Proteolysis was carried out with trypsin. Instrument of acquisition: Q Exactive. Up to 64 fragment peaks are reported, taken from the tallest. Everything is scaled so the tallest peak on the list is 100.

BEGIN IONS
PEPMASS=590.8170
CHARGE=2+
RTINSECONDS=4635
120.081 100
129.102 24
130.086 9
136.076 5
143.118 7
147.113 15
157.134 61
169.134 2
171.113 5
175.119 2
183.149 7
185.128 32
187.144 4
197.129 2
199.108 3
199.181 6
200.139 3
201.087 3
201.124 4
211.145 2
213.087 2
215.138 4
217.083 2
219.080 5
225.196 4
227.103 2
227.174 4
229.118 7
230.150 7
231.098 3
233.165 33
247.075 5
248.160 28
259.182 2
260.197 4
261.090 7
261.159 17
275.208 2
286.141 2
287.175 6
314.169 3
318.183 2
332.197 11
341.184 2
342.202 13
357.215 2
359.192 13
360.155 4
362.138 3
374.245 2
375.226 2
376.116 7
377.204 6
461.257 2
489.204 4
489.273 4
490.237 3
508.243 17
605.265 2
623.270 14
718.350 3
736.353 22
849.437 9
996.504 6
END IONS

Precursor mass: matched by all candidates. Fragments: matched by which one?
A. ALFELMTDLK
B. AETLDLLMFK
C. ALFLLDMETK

(C)

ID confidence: 99%
What each peak is: {"immonium F": 120.08, "y1-H2O": 129.10, "y1-NH3": 130.09, "y1": 147.11, "a2": 157.13, "b2": 185.13, "int LL-CO": 199.18, "int LD-CO": 201.12, "int ET-H2O": 213.09, "int DM-CO": 219.08, "int LL": 227.17, "int LD": 229.12, "y2-H2O": 230.15, "int ET": 231.10, "int LF-CO": 233.17, "int DM": 247.08, "y2": 248.16, "int ME": 261.09, "int LF": 261.16, "b3": 332.20, "int LLD": 342.20, "y3-H2O": 359.19, "int MET": 362.14, "int LFL": 374.25, "int DME": 376.12, "y3": 377.20, "int LDME": 489.20, "int FLLD": 489.27, "y4-H2O": 490.24, "y4": 508.24, "y5-H2O": 605.27, "y5": 623.27, "y6-H2O": 718.35, "y6": 736.35, "y7": 849.44, "y8": 996.50}